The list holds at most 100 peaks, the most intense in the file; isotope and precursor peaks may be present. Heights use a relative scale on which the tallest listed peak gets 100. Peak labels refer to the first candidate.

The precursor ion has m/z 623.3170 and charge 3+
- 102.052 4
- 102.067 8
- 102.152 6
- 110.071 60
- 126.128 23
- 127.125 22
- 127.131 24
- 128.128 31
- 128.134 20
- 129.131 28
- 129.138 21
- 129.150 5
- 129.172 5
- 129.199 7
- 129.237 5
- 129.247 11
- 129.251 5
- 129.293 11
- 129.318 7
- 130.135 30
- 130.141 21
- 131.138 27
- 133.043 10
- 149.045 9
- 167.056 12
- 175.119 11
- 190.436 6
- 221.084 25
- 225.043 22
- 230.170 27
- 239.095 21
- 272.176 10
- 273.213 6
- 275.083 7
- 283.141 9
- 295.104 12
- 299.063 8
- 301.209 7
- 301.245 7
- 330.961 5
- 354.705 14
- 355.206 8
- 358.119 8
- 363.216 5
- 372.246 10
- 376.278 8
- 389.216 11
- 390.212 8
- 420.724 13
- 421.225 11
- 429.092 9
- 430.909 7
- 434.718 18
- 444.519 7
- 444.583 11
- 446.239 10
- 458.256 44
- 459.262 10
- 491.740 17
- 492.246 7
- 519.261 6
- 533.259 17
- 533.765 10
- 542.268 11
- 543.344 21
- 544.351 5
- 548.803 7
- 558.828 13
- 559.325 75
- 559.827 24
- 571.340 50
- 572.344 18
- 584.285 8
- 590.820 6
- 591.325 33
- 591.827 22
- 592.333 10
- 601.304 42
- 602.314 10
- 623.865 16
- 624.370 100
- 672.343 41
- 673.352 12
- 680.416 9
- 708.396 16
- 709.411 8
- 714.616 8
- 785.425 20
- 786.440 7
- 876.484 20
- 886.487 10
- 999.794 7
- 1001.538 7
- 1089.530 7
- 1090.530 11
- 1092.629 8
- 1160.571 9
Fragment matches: 110.071 = Imm-H; 571.340 = b3; 458.256 = b2; 601.304 = y6; 672.343 = y7; 128.128 = tag reporter; 130.135 = tag reporter; 129.131 = tag reporter; 131.138 = tag reporter; 230.170 = tag ion; 127.131 = tag reporter; 126.128 = tag reporter; 127.125 = tag reporter; 543.344 = a3; 129.138 = tag reporter; 130.141 = tag reporter; 785.425 = y8; 128.134 = tag reporter; 572.344 = b3 M+1; 434.718 = b5^2+; 533.259 = b7-18^2+; 491.740 = b6^2+; 708.396 = b4; 354.705 = b4^2+; 673.352 = y7 M+1; 175.119 = y1; 542.268 = b7^2+; 533.765 = b7-18^2+ M+1; 459.262 = b2 M+1; 886.487 = y9; 133.043 = Imm-C(cam); 283.141 = internal APN; 584.285 = y6-17; 355.206 = b4^2+ M+1; 390.212 = y4; 492.246 = b6^2+ M+1; 275.083 = internal C(+57.02)N; 544.351 = a3 M+1
First choice: (+229.16)-NNIHC(+57.02)NTIAPNAGSR
Conf.: 0.99
PTMs: a TMT 6/10/11-plex tag on the N-terminus and carbamidomethylation on C5; Intensity explained: 51%; Bonds covered: 10 of 14; Protein: Peroxisomal multifunctional enzyme type 2 (Hsd17b4, P97852); Residues: 185-199; Organism: Rattus norvegicus; Observed mass: 1866.929 Da; Residues whose order the peaks leave open: N1-N2, P10-N11, A12-S14

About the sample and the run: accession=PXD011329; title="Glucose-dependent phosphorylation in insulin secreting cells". The biological source of the sample is Rattus norvegicus. Recorded for this sample: strain: INS-1E; material: cell lysate; medium: Krebs-Ringer bicarbonate HEPES buffer; multiplexed conditions: high glucose 16.7 mM and low glucose 2.5 mM at 5, 30 and 60 min. Proteins were digested with trypsin. Spectra were acquired on LTQ Orbitrap Elite.